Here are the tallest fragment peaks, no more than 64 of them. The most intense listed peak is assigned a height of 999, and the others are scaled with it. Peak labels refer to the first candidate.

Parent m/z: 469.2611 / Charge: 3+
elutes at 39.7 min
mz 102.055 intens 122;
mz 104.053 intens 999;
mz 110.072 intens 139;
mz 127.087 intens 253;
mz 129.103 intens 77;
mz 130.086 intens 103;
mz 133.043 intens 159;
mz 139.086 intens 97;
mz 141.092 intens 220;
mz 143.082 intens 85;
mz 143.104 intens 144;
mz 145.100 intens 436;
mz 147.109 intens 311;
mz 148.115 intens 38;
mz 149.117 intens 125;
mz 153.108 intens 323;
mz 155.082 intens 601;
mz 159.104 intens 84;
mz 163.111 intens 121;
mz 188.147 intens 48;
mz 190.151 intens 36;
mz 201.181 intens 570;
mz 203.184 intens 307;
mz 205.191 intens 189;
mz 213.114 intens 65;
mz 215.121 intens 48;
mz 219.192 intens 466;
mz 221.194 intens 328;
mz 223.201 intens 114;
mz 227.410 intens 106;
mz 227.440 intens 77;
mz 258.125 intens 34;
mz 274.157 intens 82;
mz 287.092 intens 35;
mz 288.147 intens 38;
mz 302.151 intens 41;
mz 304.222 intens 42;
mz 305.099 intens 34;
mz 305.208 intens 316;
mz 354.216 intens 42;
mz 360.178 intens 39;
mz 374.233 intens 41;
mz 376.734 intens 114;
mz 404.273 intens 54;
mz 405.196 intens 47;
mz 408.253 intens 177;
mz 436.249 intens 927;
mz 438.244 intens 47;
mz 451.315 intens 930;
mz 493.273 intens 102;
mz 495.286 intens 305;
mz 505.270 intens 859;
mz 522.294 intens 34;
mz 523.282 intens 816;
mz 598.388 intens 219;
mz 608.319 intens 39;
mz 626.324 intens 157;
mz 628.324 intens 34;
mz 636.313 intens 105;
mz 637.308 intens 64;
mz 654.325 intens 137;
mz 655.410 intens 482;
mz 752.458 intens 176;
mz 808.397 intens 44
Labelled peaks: imm. M 104.053; y1 451.315; b1 436.249; b2-H2O 505.270; b2 523.282; int. PG 155.082; y3 655.410; a2 495.286; int. PG-CO 127.087; y2 598.388; a1 408.253; y4 752.458; a3 626.324; b3 654.325; y4++ 376.734; b3-H2O 636.313; b5 808.397; int. PGF 302.151
Top hit: (+304.21)-MSMPGFK(+304.21) - 0.99
Mass error: -7.4 ppm; Share of listed intensity explained: 55%; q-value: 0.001; Neutral mass: 1404.761 Da

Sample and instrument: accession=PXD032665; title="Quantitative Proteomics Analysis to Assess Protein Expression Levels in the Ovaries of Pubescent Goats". The material is from Capra hircus. Experimental condition: strain: Anhui white goat; material: ovary; itraq mix: prepubertal and pubertal ovaries. The peptides result from digestion with trypsin. Analysis was carried out on Q Exactive HF.